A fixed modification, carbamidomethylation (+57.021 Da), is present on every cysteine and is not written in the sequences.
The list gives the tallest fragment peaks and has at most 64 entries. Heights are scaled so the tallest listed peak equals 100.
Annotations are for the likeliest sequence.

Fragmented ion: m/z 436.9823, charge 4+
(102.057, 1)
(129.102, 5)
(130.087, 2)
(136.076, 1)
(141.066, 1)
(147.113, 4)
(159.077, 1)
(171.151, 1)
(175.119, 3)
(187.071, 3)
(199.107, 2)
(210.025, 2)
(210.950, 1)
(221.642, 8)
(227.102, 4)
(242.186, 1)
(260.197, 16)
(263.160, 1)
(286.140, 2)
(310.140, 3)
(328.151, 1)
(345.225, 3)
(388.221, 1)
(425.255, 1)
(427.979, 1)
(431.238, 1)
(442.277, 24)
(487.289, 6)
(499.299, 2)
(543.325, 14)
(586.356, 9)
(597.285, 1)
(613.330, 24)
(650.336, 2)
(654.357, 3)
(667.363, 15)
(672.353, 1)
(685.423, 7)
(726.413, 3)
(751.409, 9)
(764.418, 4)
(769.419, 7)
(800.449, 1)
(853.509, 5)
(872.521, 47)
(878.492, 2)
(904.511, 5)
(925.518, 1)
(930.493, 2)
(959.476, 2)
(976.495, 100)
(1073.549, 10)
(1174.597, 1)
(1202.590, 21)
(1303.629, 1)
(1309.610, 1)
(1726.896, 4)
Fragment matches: 175.119 y1+; 345.225 y3+; 442.277 y4+; 221.642 y4++; 543.325 y5+; 769.419 y7+; 667.363 b6+; 764.418 b7+; 431.238 b8++; 976.495 b9+; 1073.549 b10+; 1202.590 b11+; 1303.629 b12+; 425.255 y4-NH3+; 263.160 y5-H2O++; 654.357 y6-H2O+; 751.409 y7-H2O+; 650.336 b6-NH3+; 959.476 b9-NH3+; 1174.597 a11+; 199.107 internal TP; 227.102 internal EP; 310.140 internal PPD; 328.151 internal PET
Candidate peptides:
1. RREPGAPPDPETPAVR, confident, 99%
Modifications: none
Share of listed intensity explained: 59%
Bond coverage: 9 of 15
Protein's organism: Homo sapiens
Measured neutral mass: 1743.900 Da

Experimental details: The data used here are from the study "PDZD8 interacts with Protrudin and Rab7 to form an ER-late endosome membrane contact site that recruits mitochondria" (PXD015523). Material from Homo sapiens was analysed. Sample details: strain: HCT116; material: cells; treatment: DSP crosslinking; extract: immunoprecipitation, on-bead tryptic digest. enzyme=trypsin. Data acquired on Q Exactive Plus. Processing: isotope clusters collapsed and converted to charge 1; other peaks left as measured.